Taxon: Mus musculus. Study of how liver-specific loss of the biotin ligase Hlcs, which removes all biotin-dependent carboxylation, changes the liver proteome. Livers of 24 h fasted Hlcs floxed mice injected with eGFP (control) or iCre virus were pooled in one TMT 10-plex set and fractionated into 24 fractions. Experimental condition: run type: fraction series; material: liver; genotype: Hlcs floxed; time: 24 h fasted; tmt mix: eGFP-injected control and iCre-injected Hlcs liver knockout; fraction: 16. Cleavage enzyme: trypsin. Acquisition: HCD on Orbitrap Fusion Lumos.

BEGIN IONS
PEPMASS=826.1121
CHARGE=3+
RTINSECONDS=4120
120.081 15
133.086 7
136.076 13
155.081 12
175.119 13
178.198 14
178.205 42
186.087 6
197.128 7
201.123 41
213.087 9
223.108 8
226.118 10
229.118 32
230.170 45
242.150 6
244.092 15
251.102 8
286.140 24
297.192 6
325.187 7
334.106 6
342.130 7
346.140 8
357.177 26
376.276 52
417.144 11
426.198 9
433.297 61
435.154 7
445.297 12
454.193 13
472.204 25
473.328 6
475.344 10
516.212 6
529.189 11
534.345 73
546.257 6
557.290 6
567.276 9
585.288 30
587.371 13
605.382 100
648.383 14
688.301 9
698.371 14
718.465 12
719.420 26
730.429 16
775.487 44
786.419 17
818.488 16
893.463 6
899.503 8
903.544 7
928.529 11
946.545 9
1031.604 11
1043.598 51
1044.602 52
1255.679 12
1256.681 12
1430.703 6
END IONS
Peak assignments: 376.276 [y1+]; 433.297 [y2+]; 534.345 [y3+]; 605.382 [y4+]; 718.465 [y5+]; 775.487 [y6+]; 903.544 [y7+]; 1031.604 [y9+]; 229.118 [b2+]; 286.140 [b3+]; 357.177 [b4+]; 472.204 [b5+]; 585.288 [b6+]; 698.371 [b7+]; 587.371 [y4-H2O+]; 454.193 [b5-H2O+]; 567.276 [b6-H2O+]; 201.123 [a2+]; 557.290 [a6+]; 186.087 [internal QG]; 242.150 [internal LGA]; 244.092 [internal GAD]; 334.106 [internal DM[+15.9949]A]; 435.154 [internal DM[+15.9949]AT]; 230.170 [tag ion]
Match: DLGADIIVDM[+15.9949]ATLTGAQGIATGK[+229.1629]
Assignment confidence: high
Modifications: oxidation on M10 and a TMT 6/10/11-plex tag on K23
Monoisotopic mass: 2475.3093 Da
Precursor error: +2.1 ppm
Backbone bonds with an ion: 14 of 22
Source protein: Probable aminopeptidase NPEPL1 (Npepl1, Q6NSR8)
Residues: 359-381
Organism: Mus musculus
Residues the ladder does not order: D1-L2, V8-T14, G15-A16